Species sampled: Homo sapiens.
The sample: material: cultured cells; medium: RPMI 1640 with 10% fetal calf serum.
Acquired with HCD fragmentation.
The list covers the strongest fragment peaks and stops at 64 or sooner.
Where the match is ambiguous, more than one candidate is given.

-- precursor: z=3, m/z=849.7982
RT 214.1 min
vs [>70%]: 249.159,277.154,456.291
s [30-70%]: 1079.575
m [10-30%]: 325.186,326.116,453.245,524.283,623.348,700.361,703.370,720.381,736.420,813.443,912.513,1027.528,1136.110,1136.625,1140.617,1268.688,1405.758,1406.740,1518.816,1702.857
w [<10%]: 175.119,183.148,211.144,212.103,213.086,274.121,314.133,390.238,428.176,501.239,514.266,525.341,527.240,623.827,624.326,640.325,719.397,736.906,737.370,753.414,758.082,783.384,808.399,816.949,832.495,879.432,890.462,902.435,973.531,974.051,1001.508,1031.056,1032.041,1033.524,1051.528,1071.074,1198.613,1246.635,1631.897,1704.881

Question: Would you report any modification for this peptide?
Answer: The answer is no.

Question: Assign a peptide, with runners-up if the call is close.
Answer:
1. YLLPDTNVLLHQIDVLEDPAIR [99%]

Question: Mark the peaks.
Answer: y1 at 175.119; int. LP-CO at 183.148; int. LP at 211.144; int. PD at 213.086; a2 at 249.159; b2 at 277.154; int. PDT at 314.133; b3 at 390.238; int. PDTN at 428.176; y4 at 456.291; y9 2+ at 514.266; int. PDTNV at 527.240; int. PDTNVL at 640.325; y6 at 700.361; b6 at 703.370; y7 at 813.443; y8 at 912.513; y17 2+ at 973.531; y9 at 1027.528; y18 2+ at 1031.056; y19-NH3 2+ at 1071.074; y19 2+ at 1079.575; y20 2+ at 1136.110; y10 at 1140.617; y11 at 1268.688; y12 at 1405.758; y13 at 1518.816; y14 at 1631.897